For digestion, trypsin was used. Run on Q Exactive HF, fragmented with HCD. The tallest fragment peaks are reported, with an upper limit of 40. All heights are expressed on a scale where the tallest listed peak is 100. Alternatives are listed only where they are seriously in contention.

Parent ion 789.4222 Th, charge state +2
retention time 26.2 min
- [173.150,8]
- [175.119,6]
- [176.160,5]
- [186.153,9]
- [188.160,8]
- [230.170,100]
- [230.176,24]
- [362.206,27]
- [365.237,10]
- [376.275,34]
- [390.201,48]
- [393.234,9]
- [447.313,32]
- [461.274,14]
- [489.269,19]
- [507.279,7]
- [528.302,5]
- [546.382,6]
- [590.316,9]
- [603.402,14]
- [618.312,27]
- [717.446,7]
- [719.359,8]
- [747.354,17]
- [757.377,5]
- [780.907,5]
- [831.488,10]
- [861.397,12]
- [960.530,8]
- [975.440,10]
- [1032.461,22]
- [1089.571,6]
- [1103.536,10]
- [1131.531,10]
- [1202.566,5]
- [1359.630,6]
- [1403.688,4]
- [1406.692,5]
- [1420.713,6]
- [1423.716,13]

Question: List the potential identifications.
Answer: (tmt)-C(cam)VEENNGVAK(tmt) - 99%

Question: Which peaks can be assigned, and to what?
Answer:
| m/z | ion |
|---|---|
| 230.170 | tag ion |
| 362.206 | a1 |
| 376.275 | y1 |
| 390.201 | b1 |
| 447.313 | y2 |
| 461.274 | a2 |
| 489.269 | b2 |
| 546.382 | y3 |
| 590.316 | a3 |
| 603.402 | y4 |
| 618.312 | b3 |
| 717.446 | y5 |
| 719.359 | a4 |
| 747.354 | b4 |
| 780.907 | precursor-NH3++ |
| 831.488 | y6 |
| 861.397 | b5 |
| 960.530 | y7 |
| 975.440 | b6 |
| 1032.461 | b7 |
| 1089.571 | y8 |
| 1103.536 | a8 |
| 1131.531 | b8 |
| 1202.566 | b9 |

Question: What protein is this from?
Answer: Neutral amino acid transporter B(0) (SLC1A5, Q15758), residues 363 to 372.

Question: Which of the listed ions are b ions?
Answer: b1, b2, b3, b4, b5, b6, b7, b8 and b9.